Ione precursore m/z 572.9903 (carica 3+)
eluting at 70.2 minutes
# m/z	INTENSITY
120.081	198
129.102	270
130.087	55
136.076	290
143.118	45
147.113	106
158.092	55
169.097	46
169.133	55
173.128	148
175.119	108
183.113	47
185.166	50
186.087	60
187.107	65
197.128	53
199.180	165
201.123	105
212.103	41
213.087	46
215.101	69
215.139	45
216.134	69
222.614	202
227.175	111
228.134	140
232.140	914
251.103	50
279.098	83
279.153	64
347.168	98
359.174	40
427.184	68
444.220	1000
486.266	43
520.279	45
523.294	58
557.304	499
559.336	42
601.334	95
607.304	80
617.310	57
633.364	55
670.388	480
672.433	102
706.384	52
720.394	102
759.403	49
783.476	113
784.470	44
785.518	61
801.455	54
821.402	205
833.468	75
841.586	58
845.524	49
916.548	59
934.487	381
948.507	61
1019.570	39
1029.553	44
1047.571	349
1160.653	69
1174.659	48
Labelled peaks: Imm-Y 136.076; y1-NH3 158.092; int. LS-CO 173.128; y1 175.119; int. LS-H2O 183.113; a2 187.107; int. IL-CO 199.180; int. LS 201.123; int. PD 213.087; b2 215.101; int. SK 216.134; y4++ 222.614; int. IL 227.175; y2 232.140; int. YD-CO 251.103; int. YD 279.098; y5++ 279.153; y3 347.168; y4 444.220; int. KYDI 520.279; y5 557.304; y6 670.388; b6 706.384; y7 783.476; b7 821.402; b8 934.487; b9-H2O 1029.553; b9 1047.571; b10 1160.653; y10 1174.659
Proposed peptide: VDLSKYDILILPDGR, confident
Modifications: none | Theoretical neutral mass: 1715.9458 Da | Mass error: +1.9 ppm | Matched intensity: 71% | Precursor neutral mass: 1715.949 Da

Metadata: The sample under study is from Maribacter sp. MAR_2009_72. Cells pelleted, bead-beating lysis, short SDS-PAGE run, in-gel trypsin digestion, C18 desalting; EASY-nLC 1200 with self-packed C18 column, 85 min gradient, Q Exactive HF data-dependent top 15 acquisition, label-free quantification. Conditions of this sample: strain: MAR_2009_72 (DSM 29384); material: cells; medium: HaHa_100V with 0.3 g/L casamino acids; treatment: galactose; dose: 2 g/L; time: harvest at OD600 0.25. Digestion: trypsin. Fragmentation was carried out by HCD, with Q Exactive HF as the instrument.